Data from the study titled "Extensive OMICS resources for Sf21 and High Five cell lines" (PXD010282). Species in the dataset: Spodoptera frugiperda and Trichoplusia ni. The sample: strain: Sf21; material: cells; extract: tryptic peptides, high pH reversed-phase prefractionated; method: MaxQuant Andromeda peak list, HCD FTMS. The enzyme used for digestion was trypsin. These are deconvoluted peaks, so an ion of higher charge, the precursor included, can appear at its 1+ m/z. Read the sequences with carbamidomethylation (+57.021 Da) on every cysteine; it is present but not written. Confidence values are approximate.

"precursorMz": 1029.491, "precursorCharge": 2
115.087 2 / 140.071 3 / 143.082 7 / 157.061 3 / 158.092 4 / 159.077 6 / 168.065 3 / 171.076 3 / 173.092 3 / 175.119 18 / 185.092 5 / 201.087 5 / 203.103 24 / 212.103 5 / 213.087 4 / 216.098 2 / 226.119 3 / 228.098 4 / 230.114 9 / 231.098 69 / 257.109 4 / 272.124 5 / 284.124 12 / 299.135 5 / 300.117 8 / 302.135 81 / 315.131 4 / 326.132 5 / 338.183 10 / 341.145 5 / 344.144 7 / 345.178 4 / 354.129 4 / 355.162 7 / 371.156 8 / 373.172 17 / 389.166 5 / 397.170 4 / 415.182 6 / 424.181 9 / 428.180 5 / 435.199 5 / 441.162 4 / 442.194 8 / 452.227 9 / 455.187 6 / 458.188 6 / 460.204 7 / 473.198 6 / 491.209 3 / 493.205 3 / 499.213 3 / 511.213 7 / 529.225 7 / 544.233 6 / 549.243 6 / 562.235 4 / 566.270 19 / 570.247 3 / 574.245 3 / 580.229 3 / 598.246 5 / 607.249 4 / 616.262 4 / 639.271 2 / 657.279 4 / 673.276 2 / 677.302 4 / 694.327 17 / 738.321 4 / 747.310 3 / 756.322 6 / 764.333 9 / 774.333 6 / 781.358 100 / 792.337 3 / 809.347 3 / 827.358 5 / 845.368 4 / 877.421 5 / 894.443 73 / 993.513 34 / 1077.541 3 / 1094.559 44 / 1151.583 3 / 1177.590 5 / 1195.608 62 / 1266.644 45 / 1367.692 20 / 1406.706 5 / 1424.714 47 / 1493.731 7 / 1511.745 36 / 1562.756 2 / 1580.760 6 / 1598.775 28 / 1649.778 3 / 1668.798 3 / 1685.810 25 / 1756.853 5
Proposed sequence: TEAASSSGTATTVISQNNYR, probability 0.99
Chemical formula: C83H136N26O35
Calculated monoisotopic mass: 2056.9661 Da
Explained intensity: 82%
Bond coverage: 18 of 19
Measured neutral mass: 2056.967 Da
Residues whose order the peaks leave open: T1-E2
Ion assignments:
ion	m/z
internal AA-28	115.09
internal AA	143.08
y1-17	158.09
internal AS	159.08
internal TA	173.09
y1	175.12
internal EA	201.09
a2	203.10
internal AAS-18	212.10
b2-18	213.09
internal SQ	216.10
internal AAS	230.11
b2	231.10
internal EAA	272.12
b3-18	284.12
b3	302.14
y2	338.18
a4	345.18
b4-18	355.16
b4	373.17
y3-17	435.20
b5-18	442.19
y3	452.23
b5	460.20
b6-18	529.23
y4-17	549.24
y4	566.27
b7-18	616.26
b8-18	673.28
y5-17	677.30
y5	694.33
y6-17	764.33
b9-18	774.33
y6	781.36
b9	792.34
b10-18	845.37
y7-17	877.42
y7	894.44
y8	993.51
y9-17	1077.54
y9	1094.56
y10-18	1177.59
y10	1195.61
y11	1266.64
y12	1367.69
y13-18	1406.71
y13	1424.71
y14-18	1493.73
y14	1511.75
y15-18	1580.76
y15	1598.78
y16-17	1668.80
y16	1685.81
y17	1756.85